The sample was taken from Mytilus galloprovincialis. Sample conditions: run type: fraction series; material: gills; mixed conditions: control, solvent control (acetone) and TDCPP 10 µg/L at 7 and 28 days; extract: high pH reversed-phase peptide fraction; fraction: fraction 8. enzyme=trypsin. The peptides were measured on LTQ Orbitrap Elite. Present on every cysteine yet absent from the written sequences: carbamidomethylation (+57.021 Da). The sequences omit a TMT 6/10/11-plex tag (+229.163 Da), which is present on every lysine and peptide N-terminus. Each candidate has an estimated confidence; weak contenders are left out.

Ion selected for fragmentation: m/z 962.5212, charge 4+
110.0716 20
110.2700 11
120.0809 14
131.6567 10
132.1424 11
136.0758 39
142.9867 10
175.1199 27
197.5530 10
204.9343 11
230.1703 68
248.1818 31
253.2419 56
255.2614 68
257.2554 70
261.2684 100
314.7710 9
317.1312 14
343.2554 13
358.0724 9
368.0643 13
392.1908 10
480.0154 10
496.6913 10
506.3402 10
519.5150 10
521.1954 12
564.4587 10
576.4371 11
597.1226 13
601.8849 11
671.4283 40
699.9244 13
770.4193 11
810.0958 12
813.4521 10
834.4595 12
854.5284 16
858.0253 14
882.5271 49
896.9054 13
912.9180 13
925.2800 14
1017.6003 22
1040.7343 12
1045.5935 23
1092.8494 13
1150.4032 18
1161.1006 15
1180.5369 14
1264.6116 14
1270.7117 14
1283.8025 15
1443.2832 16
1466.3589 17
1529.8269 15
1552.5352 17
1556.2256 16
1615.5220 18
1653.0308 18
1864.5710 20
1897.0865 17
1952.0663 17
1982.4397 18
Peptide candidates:
- LIQSPNYPSNYPTGLECTWLIKGPANSLVR [low, 60%]
- other [low, 40%]
Matched peaks:
Y immonium: 136.08
y1: 175.12
cleaved tag: 230.17
b1: 343.26
b4: 671.43
y8: 813.45
a6: 854.53
b6: 882.53
a7: 1017.60
b7: 1045.59
y10: 1283.80